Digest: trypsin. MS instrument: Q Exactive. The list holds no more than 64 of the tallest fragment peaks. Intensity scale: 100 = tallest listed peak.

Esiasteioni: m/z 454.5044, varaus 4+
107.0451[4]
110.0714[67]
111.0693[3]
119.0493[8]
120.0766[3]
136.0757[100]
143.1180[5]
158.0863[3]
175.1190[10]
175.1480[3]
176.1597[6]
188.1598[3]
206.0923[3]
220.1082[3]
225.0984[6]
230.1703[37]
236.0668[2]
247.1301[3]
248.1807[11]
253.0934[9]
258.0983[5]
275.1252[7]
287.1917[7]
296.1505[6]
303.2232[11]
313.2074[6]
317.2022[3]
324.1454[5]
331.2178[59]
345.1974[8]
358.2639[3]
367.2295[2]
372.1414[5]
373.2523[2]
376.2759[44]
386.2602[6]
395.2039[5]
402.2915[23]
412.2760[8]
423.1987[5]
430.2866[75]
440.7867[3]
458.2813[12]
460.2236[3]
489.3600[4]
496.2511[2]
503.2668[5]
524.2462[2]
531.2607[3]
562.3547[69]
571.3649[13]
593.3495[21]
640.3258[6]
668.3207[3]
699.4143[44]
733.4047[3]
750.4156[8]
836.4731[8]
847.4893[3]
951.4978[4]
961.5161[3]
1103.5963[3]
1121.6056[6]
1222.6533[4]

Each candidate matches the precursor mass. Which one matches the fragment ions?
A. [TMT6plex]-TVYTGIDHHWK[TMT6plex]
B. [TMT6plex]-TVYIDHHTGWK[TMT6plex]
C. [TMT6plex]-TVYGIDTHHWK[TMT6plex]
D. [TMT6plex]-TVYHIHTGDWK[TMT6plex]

A fits best.

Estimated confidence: near certain
Peak assignments: immonium H at 110.0714 | immonium Y at 136.0757 | int DH-CO at 225.0984 | whole tag at 230.1703 | int HH-CO at 247.1301 | int DH at 253.0934 | int HH at 275.1252 | int HW-CO at 296.1505 | a(1) at 303.2232 | int HW at 324.1454 | b(1) at 331.2178 | y(1)-H2O at 358.2639 | y(1) at 376.2759 | a(2) at 402.2915 | b(2)-H2O at 412.2760 | int GIDH at 423.1987 | b(2) at 430.2866 | y(2) at 562.3547 | b(3) at 593.3495 | y(3) at 699.4143 | b(5)-H2O at 733.4047 | y(4) at 836.4731 | y(5) at 951.4978 | b(7)-H2O at 961.5161 | y(7)-H2O at 1103.5963 | y(7) at 1121.6056 | y(8) at 1222.6533